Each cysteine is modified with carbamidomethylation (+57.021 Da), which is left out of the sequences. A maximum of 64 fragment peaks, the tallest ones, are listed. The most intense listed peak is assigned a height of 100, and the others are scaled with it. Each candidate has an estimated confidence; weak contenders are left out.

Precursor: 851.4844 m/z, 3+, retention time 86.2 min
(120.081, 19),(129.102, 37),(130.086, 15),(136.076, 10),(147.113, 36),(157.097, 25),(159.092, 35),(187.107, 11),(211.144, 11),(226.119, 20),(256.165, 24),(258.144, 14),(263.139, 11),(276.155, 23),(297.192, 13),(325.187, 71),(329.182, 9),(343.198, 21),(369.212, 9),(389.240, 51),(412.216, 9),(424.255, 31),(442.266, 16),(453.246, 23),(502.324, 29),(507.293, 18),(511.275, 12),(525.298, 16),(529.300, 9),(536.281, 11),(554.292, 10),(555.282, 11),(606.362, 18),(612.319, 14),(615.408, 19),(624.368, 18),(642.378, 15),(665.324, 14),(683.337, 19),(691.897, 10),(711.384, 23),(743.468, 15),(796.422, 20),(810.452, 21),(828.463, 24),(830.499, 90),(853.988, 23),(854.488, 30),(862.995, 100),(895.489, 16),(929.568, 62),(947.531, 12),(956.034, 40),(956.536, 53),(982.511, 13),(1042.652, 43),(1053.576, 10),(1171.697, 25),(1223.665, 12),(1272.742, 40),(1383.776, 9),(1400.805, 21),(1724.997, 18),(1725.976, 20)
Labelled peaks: 147.113 (y1) | 276.155 (y2) | 389.240 (y3) | 502.324 (y4) | 615.408 (y5) | 743.468 (y6) | 830.499 (y7) | 929.568 (y8) | 1042.652 (y9) | 1171.697 (y10) | 1272.742 (y11) | 1400.805 (y12) | 1724.997 (y16) | 862.995 (y16(2+)) | 956.034 (y17(2+)) | 157.097 (b2) | 256.165 (b3) | 343.198 (b4) | 442.266 (b5) | 529.300 (b6) | 642.378 (b7) | 828.463 (b8) | 1053.576 (b11) | 130.086 (y1-NH3) | 258.144 (y2-H2O) | 1383.776 (y12-NH3) | 691.897 (y12-H2O(2+)) | 853.988 (y16-H2O(2+)) | 854.488 (y16-NH3(2+)) | 325.187 (b4-H2O) | 424.255 (b5-H2O) | 624.368 (b7-H2O) | 810.452 (b8-H2O) | 129.102 (a2) | 187.107 (int(VS)) | 226.119 (int(PGA)) | 329.182 (int(VQT)) | 453.246 (int(PGAVQ)) | 554.292 (int(PGAVQT)) | 159.092 (imm(W)) | 956.536 (y17(2+) M+1)
Interpretation: GVVSVSLWPGAVQTELVSQLILEK [99%]
Mods: none; Calculated mass: 2551.4261 Da; Error: +2.0 ppm; Bonds covered: 20 of 23; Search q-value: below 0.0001; Precursor neutral mass: 2551.431 Da

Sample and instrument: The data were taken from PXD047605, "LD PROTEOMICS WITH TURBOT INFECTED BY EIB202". Source organism: Scophthalmus maximus. Sample details: material: liver lipid droplets; time: 48 hours post-injection; treatment: PBS injection (control). The protein sample was treated with trypsin for digestion. Run on Q Exactive HF, fragmented with HCD.